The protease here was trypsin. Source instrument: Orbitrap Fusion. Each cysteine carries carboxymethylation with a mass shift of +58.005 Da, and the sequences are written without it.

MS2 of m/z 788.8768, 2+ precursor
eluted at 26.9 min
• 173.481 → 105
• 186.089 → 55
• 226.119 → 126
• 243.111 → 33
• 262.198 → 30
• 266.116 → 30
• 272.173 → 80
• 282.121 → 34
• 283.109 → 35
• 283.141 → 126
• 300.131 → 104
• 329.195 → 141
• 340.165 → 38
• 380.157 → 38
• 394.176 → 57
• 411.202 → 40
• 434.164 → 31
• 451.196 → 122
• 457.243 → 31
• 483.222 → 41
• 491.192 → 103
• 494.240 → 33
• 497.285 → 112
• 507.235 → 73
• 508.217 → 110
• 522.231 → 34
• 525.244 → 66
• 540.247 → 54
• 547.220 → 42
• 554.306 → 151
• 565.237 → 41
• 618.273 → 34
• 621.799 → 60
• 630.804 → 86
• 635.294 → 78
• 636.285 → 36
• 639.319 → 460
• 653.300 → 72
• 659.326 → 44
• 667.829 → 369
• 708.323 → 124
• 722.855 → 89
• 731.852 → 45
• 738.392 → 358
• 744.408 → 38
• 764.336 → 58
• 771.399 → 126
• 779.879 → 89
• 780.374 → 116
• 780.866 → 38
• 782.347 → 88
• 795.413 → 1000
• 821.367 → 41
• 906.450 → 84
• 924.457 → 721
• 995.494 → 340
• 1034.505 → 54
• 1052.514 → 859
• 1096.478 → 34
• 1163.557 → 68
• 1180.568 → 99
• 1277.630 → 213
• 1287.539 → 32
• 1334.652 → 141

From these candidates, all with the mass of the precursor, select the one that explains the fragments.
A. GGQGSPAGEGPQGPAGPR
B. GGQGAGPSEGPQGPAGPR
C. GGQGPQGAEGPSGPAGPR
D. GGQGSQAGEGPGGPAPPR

Choice C, GGQGPQGAEGPSGPAGPR.

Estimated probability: 0.99
Assigned peaks:
- 795.413: y9
- 1052.514: y12
- 924.457: y10
- 639.319: y14 2+
- 667.829: y15 2+
- 738.392: y8
- 995.494: y11
- 1277.630: y14
- 554.306: y6
- 329.195: y3
- 1334.652: y15
- 226.119: internal PQ
- 283.141: internal QGP
- 780.374: parent-NH3 2+
- 497.285: y5
- 508.217: b6-NH3
- 300.131: b4
- 1180.568: y13
- 779.879: parent-H2O 2+
- 722.855: y16-H2O 2+
- 782.347: b9
- 630.804: y14-NH3 2+
- 906.450: y10-H2O
- 272.173: y2
- 635.294: b8-H2O
- 507.235: b6-H2O
- 653.300: b8
- 1163.557: y13-NH3
- 525.244: b6
- 764.336: b9-H2O
- 186.089: internal GQ
- 540.247: internal PQGAEG
- 1034.505: y12-H2O
- 731.852: y16 2+
- 565.237: b7-NH3
- 483.222: internal PQGAE
- 411.202: internal QGPQ
- 340.165: internal GQGP
- 380.157: b5-NH3
- 282.121: b4-H2O
- 243.111: b3